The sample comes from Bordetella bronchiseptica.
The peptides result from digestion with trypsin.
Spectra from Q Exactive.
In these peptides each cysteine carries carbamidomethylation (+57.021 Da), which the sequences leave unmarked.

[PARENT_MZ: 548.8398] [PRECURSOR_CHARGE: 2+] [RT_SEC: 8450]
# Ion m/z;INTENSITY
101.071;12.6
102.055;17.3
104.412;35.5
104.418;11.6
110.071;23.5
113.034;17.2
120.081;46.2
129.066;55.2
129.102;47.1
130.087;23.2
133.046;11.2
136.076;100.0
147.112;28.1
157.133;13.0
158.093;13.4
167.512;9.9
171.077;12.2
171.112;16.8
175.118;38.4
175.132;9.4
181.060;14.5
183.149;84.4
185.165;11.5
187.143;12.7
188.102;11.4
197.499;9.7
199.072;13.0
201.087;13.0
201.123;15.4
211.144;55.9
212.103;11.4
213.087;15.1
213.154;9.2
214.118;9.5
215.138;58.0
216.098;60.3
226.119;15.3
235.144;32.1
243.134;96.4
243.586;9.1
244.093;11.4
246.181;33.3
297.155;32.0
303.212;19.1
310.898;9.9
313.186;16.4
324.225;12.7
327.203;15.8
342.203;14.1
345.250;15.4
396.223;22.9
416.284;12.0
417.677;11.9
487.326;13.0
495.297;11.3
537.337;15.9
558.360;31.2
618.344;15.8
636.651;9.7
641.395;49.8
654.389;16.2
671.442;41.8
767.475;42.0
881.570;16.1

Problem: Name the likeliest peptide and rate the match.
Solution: TNPLIAAAVVK
Confidence: very high, 99%

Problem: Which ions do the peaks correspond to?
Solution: {"y1-18": 129.102, "y1-17": 130.087, "y1": 147.112, "a2": 188.102, "b2-17": 199.072, "b2": 216.098, "y2": 246.181, "y3": 345.250, "y4": 416.284, "y5": 487.326, "y6": 558.360, "y7": 671.442, "y9": 881.570}